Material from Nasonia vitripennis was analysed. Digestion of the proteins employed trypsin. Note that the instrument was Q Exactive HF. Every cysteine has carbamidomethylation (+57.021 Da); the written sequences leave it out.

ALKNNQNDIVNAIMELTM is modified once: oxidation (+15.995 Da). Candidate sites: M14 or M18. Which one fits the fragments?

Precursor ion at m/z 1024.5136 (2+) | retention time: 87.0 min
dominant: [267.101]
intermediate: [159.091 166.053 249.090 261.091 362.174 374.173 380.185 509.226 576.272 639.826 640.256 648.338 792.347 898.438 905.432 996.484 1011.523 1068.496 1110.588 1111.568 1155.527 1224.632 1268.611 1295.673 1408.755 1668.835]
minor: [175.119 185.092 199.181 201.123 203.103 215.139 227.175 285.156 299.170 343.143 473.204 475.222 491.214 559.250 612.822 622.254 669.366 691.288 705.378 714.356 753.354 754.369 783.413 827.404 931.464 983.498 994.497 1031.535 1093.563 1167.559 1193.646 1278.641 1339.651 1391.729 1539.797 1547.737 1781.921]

Evidence: y1 at 166.053, y2 at 267.101 and y3 at 380.185. Fits M18. Does not fit M14. The modified site is M18, giving ALKNNQNDIVNAIMELTM[+15.9949].

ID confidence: 99%
Fragment matches:
166.053 → y1
203.103 → y2-CH4SO
215.139 → LT internal
249.090 → y2-H2O
261.091 → ME internal
267.101 → y2
285.156 → VNA internal
299.170 → NAI internal
362.174 → y3-H2O
374.173 → IME internal
380.185 → y3
475.222 → MELT internal
491.214 → y4-H2O
509.226 → y4
576.272 → y5-CH4SO
612.822 → b11²⁺
622.254 → y5-H2O
639.826 → b12-NH3²⁺
648.338 → b12²⁺
669.366 → b6
753.354 → y6
783.413 → b7
898.438 → b8
994.497 → b9-NH3
1011.523 → b9
1093.563 → b10-NH3
1110.588 → b10
1224.632 → b11
1278.641 → b12-NH3
1295.673 → b12
1391.729 → b13-NH3
1408.755 → b13
1539.797 → b14
1668.835 → b15
1781.921 → b16